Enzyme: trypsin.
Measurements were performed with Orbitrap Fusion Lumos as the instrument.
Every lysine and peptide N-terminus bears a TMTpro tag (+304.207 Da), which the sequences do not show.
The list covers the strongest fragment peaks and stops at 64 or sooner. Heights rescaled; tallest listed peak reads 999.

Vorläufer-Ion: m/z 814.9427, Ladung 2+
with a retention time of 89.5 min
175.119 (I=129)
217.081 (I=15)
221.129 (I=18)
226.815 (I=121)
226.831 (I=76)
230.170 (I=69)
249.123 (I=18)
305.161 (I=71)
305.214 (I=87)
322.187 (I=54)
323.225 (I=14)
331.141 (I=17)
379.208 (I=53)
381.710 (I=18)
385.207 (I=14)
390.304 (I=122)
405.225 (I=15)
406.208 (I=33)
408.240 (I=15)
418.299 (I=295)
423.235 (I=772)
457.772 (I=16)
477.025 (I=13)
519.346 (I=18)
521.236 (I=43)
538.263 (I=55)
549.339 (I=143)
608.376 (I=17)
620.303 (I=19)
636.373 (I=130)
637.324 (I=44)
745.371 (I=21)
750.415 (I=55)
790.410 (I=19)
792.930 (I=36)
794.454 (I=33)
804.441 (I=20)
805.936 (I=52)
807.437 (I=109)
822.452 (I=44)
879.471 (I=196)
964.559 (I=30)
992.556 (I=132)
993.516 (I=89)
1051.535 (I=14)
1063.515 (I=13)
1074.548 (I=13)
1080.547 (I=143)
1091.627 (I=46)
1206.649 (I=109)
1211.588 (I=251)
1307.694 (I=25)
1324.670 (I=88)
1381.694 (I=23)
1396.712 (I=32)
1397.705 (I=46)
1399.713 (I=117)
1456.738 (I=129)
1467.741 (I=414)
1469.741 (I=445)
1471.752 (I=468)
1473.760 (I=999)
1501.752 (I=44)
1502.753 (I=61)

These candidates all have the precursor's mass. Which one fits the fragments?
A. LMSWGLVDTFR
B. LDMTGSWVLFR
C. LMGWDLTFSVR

Which one? A, LMSWGLVDTFR. The number of matched b and y ions is 19 for A, 6 for B and 5 for C.

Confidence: 99%
Assigned peaks:
* 175.119 = y1
* 217.081 = internal-DT
* 221.129 = internal-TF-CO
* 249.123 = internal-TF
* 305.161 = y2-NH3
* 305.214 = cleaved tag
* 322.187 = y2
* 331.141 = internal-SWG
* 385.207 = internal-GLVD
* 390.304 = a1
* 405.225 = y3-H2O
* 406.208 = y3-NH3
* 418.299 = b1
* 423.235 = y3
* 521.236 = y4-NH3
* 538.263 = y4
* 549.339 = b2
* 608.376 = a3
* 620.303 = y5-NH3
* 636.373 = b3
* 637.324 = y5
* 750.415 = y6
* 790.410 = y7-NH3
* 794.454 = a4
* 804.441 = b4-H2O
* 805.936 = parent-H2O 2+
* 807.437 = y7
* 822.452 = b4
* 879.471 = b5
* 964.559 = a6
* 992.556 = b6
* 993.516 = y8
* 1063.515 = y9-NH3
* 1080.547 = y9
* 1091.627 = b7
* 1206.649 = b8
* 1211.588 = y10
* 1307.694 = b9